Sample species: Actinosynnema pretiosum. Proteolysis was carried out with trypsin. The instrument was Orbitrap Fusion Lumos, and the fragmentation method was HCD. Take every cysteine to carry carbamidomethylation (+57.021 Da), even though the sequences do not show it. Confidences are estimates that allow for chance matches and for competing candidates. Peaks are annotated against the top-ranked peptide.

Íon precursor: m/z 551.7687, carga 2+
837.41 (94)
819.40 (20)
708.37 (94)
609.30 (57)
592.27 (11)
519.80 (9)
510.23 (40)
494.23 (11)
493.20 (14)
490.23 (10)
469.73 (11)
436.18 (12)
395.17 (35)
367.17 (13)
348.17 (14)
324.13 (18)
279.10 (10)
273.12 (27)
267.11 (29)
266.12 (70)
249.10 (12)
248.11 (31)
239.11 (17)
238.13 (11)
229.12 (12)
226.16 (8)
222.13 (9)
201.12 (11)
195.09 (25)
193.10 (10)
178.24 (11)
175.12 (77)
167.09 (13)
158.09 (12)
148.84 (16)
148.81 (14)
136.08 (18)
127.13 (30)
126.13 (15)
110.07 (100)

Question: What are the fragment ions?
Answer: y(1) +R = 175.12 | y(4) +GYD = 510.23 | y(5) +V = 609.30 | y(6) +V = 708.37 | y(7) +E = 837.41 | b(3) +AGH = 266.12 | b(4) +E = 395.17 | b(5) +V = 494.23 | y(1)-NH3 = 158.09 | y(2)-NH3 = 273.12 | y(3)-NH3 = 436.18 | y(4)-NH3 = 493.20 | y(5)-NH3 = 592.27 | y(7)-H2O = 819.40 | b(3)-H2O = 248.11 | a(3) = 238.13 | a(4) = 367.17 | int. GH-CO = 167.09 | int. GH = 195.09 | int. EV-CO = 201.12 | int. EV = 229.12 | int. HE-CO = 239.11 | int. HE-H2O = 249.10 | int. HE = 267.11 | int. YD = 279.10 | int. GHE = 324.13 | Imm-H = 110.07 | Imm-Y = 136.08

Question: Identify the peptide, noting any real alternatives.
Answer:
* AGHEVVGYDR [very strong, 99%]

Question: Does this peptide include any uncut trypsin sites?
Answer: Zero.

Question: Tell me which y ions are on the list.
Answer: y1, y4, y5, y6 and y7.

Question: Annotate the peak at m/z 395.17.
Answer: The annotation at m/z 395.17 is b(4), which stands for the first 4 residues (AGHE), charge 1+.

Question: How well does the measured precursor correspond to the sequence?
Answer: m/z calculated: 551.7674. Resulting error: +2.3 ppm.